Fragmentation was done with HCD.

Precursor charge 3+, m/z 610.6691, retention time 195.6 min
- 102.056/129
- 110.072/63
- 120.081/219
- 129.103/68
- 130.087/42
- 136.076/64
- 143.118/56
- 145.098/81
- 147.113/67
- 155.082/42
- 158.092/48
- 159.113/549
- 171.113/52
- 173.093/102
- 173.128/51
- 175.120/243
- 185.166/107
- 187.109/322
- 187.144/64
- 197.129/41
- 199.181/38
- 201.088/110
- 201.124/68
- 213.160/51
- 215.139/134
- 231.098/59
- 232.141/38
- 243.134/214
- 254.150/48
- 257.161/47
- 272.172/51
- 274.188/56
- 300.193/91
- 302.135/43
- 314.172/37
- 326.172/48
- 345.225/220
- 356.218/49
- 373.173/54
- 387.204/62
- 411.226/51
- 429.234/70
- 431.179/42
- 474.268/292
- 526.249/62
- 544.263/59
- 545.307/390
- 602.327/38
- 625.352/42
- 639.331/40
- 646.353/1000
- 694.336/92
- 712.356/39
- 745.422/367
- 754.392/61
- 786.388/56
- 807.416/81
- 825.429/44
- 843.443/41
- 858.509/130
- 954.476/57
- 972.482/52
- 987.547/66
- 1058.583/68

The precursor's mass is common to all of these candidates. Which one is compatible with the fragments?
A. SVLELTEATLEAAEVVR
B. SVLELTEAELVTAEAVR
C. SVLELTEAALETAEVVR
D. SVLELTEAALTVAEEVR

Choice B (SVLELTEAELVTAEAVR). Matched b and y ions per candidate: 9 for A, 15 for B, 8 for C and 8 for D.

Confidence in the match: secure
Peak annotations:
m/z 175.120: y1
m/z 274.188: y2
m/z 345.225: y3
m/z 474.268: y4
m/z 545.307: y5
m/z 646.353: y6
m/z 745.422: y7
m/z 858.509: y8
m/z 987.547: y9
m/z 1058.583: y10
m/z 187.109: b2
m/z 300.193: b3
m/z 429.234: b4
m/z 843.443: b8
m/z 972.482: b9
m/z 158.092: y1-NH3
m/z 257.161: y2-NH3
m/z 411.226: b4-H2O
m/z 625.352: b6-H2O
m/z 825.429: b8-H2O
m/z 954.476: b9-H2O
m/z 159.113: a2
m/z 143.118: internal AV-CO
m/z 145.098: internal TA-CO
m/z 155.082: internal TA-H2O
m/z 171.113: internal AV
m/z 173.093: internal TA
m/z 173.128: internal VT-CO
m/z 185.166: internal VL-CO
m/z 187.144: internal LT-CO
m/z 197.129: internal LT-H2O
m/z 201.088: internal EA
m/z 201.124: internal VT
m/z 213.160: internal VL
m/z 215.139: internal LT
m/z 231.098: internal TE
m/z 243.134: internal LE
m/z 302.135: internal TEA
m/z 314.172: internal AEL
m/z 356.218: internal LEL
m/z 373.173: internal TAEA
m/z 431.179: internal TEAE
m/z 102.056: imm E